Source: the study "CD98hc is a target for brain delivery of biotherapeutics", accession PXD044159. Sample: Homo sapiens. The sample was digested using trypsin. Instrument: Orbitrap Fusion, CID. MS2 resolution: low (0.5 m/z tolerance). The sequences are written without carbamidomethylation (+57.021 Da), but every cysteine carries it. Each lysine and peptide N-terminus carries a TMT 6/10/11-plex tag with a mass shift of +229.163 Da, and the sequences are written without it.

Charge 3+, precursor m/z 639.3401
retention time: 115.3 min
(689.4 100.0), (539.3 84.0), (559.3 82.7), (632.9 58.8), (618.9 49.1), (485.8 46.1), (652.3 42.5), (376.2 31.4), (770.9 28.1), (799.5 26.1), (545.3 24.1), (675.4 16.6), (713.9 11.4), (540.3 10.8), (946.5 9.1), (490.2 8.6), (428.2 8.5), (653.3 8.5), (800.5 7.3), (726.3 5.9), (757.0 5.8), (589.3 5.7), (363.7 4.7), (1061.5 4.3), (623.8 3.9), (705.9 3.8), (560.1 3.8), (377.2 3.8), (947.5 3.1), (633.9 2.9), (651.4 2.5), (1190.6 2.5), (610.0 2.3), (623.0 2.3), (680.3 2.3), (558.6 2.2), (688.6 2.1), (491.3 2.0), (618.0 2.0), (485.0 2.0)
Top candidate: MEVHEDFFLYK (very high)
Modifications: only the fixed ones
Precursor mass error: +1.5 ppm
Matched intensity: 83%
Protein match: Tubulointerstitial nephritis antigen-like (TINAGL1, Q9GZM7)
Position in protein: 367-377
Organism: Homo sapiens
Peptide ends: one end was not made by the enzyme
Order not shown by the fragments: M1-E2
Peak annotations: {"b9^2": 689.4, "y2": 539.3, "b7^2": 559.3, "b8^2": 632.9, "b6^2": 485.8, "y3": 652.3, "y1": 376.2, "b10^2": 770.9, "y4": 799.5, "y9^2": 713.9, "y2 M+1": 540.3, "y5": 946.5, "b2": 490.2, "b5^2": 428.2, "y3 M+1": 653.3, "y4 M+1": 800.5, "b4": 726.3, "b3": 589.3, "b4^2": 363.7, "y6": 1061.5, "b8-18^2": 623.8, "y1 M+1": 377.2, "y5 M+1": 947.5, "y7": 1190.6, "b9-18^2": 680.3, "b2 M+1": 491.3}